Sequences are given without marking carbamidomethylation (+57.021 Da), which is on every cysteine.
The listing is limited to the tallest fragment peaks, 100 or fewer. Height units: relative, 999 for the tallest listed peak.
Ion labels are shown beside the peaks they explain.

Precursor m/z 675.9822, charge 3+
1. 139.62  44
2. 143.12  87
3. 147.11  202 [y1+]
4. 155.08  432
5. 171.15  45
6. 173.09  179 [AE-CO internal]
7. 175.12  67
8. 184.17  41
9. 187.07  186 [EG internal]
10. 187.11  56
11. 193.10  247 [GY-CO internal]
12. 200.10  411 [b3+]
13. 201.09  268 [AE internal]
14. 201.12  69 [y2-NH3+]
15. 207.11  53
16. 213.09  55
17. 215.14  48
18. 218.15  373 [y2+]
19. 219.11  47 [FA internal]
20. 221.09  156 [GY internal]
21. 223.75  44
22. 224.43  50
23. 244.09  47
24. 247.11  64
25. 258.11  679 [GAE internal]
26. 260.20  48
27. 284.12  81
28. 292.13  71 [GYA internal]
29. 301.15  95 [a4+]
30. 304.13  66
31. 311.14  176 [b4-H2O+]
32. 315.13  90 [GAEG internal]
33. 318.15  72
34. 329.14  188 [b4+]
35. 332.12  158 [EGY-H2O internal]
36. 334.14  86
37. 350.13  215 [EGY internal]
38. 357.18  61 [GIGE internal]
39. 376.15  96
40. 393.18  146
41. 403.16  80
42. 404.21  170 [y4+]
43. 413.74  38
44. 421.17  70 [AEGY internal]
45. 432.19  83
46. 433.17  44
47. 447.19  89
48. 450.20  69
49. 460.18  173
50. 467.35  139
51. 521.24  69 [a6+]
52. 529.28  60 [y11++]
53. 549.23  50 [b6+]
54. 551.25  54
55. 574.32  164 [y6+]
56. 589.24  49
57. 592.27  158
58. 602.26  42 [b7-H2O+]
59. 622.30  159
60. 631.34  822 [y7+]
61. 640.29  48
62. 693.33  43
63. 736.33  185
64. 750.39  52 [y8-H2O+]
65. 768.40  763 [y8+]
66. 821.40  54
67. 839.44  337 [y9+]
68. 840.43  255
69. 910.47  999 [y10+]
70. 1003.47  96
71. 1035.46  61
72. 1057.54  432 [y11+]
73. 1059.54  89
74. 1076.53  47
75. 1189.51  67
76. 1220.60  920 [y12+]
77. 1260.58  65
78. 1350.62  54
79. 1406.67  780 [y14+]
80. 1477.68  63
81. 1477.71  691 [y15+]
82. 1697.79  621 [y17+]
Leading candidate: AGAEGYAGEYFAAHGGIGEAK
Est. probability: 99%
Runners-up: -
Mods: none
Formula: C90H128N24O30
Theoretical neutral mass: 2024.9228 Da
Precursor error: +1.0 ppm
Bonds covered: 14 of 20
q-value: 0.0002
Protein match: Maintenance of telomere capping protein 1 (BJF96_g9559, A0A2J8BQT1)
Precursor neutral mass: 2024.925 Da

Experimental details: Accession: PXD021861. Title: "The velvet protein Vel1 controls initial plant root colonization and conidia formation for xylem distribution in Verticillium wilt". Sample organism: Verticillium dahliae JR2. Digestion: trypsin. The instrument used was Q Exactive HF. Fragments with a clear isotope pattern were recalculated as singly charged ions.